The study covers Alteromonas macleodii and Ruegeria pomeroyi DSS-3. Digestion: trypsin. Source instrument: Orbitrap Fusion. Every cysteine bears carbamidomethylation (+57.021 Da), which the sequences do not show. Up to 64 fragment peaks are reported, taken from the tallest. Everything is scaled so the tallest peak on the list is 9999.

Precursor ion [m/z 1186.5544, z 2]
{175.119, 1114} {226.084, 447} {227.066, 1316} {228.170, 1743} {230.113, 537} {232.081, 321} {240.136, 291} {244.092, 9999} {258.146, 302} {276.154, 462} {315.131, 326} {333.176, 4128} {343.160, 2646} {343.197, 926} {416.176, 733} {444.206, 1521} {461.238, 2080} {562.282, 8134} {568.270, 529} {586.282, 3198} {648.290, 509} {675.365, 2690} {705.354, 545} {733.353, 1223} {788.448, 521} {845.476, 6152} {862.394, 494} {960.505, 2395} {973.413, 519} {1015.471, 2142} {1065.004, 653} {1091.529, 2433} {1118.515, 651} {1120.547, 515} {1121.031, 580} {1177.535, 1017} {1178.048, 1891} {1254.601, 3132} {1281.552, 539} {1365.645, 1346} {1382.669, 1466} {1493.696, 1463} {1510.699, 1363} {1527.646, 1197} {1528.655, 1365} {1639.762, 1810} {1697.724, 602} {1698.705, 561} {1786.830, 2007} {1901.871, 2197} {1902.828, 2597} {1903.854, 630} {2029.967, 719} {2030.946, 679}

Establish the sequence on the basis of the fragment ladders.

The precursor appears at m/z 1186.5544 with charge 2+; its neutral mass is 2371.094 Da.

y fragments, read from the C-terminus, starting with one water and one proton (19.018):
y2 276.154: +257.136 = a gap that may be A + W, or E + K, or R + T (this step gives no order)
y3 333.176: +57.022 = G
y4 461.238: +128.062 = Q
y5 562.282: +101.044 = T
y6 675.365: +113.083 = L/I
y7 788.448: +113.083 = L/I
y8 845.476: +57.028 = G
y9 960.505: +115.029 = D
y10 1091.529: +131.024 = M
y11 1254.601: +163.072 = Y
y12 1382.669: +128.068 = Q
y14 1639.762: +257.093 = a gap that may be C(+57.02) + P, or E + Q (this step gives no order)
y15 1786.830: +147.068 = F
y16 1901.871: +115.041 = D
y17 2029.967: +128.096 = K
Delta (MH+ - last y): 342.13 = residues not identified by this step

From the N-terminus, the b series, with one proton (1.007) as its origin:
b2 244.092: +243.085 = a gap that may be D + Q, or E + N, or G + W (this step gives no order)
b3 343.160: +99.068 = V
b5 586.282: +243.122 = a gap that may be D + K, or R + S (this step gives no order)
b6 733.353: +147.071 = F
b7 862.394: +129.041 = E
b9 1118.515: +256.121 = possibly Q + Q
b ion 1527.646: +409.131 = residues not identified by this step

Across the two ladders, b 862.394 to the complement of y 1382.669: 128.05 = Q

That gives <243.085>VKDFEQQYMDGLLTQG<257.136>; these steps do not settle the rest. Leu and Ile weigh the same, so both are written L.

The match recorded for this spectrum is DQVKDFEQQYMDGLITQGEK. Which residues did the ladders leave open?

Gap 243.085 -> DQ (243.086)
Gap 257.136 -> EK (257.138)
Total: 2371.100 Da calculated, 2371.094 Da from the precursor.

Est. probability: 0.99
Matched peaks: 226.08 = b2-H2O; 227.07 = b2-NH3; 228.17 = internal VK; 230.11 = internal TQ; 244.09 = b2; 258.15 = y2-H2O; 276.15 = y2; 315.13 = internal QGE; 333.18 = y3; 343.16 = b3; 343.20 = internal VKD; 416.18 = internal TQGE; 444.21 = y4-NH3; 461.24 = y4; 562.28 = y5; 568.27 = b5-H2O; 586.28 = b5; 675.37 = y6; 705.35 = a6; 733.35 = b6; 788.45 = y7; 845.48 = y8; 862.39 = b7; 960.51 = y9; 973.41 = b8-NH3; 1015.47 = y17 2+; 1065.00 = y18 2+; 1091.53 = y10; 1118.52 = b9; 1120.55 = y19-NH3 2+; 1177.54 = precursor-H2O 2+; 1178.05 = precursor-NH3 2+; 1254.60 = y11; 1281.55 = b10; 1365.65 = y12-NH3; 1382.67 = y12; 1493.70 = y13-NH3; 1510.70 = y13; 1527.65 = b12; 1528.66 = b12 isotope; 1639.76 = y14; 1697.72 = b14; 1786.83 = y15; 1901.87 = y16; 2029.97 = y17